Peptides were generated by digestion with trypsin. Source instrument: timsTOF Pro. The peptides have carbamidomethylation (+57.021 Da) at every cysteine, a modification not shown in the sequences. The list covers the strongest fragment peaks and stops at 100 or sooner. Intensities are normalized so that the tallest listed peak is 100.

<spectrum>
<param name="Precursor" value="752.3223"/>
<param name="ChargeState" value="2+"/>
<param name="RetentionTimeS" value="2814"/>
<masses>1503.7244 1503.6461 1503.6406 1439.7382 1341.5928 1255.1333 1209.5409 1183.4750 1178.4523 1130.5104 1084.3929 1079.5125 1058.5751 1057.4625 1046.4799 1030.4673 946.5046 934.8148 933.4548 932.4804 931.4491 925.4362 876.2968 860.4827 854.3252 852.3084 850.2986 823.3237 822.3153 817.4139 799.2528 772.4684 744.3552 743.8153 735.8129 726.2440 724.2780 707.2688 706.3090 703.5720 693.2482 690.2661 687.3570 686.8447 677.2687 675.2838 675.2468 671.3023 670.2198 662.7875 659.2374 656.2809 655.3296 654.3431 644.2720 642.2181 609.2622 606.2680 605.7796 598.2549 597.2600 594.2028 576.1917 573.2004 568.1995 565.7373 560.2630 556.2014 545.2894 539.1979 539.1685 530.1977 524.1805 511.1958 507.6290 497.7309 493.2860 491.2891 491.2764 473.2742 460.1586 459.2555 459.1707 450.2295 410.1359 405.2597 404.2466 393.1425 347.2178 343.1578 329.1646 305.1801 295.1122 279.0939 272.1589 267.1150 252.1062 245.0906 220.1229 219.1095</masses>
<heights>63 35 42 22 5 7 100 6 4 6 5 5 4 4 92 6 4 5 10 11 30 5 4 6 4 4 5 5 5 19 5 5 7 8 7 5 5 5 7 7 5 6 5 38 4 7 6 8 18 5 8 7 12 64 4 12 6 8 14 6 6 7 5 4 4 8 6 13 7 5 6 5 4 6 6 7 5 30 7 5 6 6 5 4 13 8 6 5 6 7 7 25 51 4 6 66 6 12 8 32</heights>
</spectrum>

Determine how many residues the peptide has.
12 residues long.

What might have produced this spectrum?
YMYDNYYSVGTK
Match confidence: very strong, 99%
Could also be: none found

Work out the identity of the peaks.
y(10)+ (1209.5409), y(9)+ (1046.4799), a(2)+ (267.1150), y(6)+ (654.3431), b(2)+ (295.1122), precursor+ (1503.6406), y(8)+ (931.4491), y(3)+ (305.1801), y(7)+ (817.4139), b(5)-NH3+ (670.2198), MYD internal (410.1359), YDNY internal (556.2014), precursor-NH3++ (743.8153), y(5)+ (491.2764), y(4)+ (404.2466), b(6)+ (850.2986), y(5)-H2O+ (473.2742), a(6)+ (822.3153), YDN internal (393.1425), MYDN internal (524.1805), b(4)+ (573.2004)

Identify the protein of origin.
GldK (gldK, Q5EGM5), residues 144 to 155 (not unique: other genes encoding it, 1).

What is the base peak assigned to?
m/z 1209.5409 is labelled y(10)+, which refers to the last 10 residues (YDNYYSVGTK), charge 1+.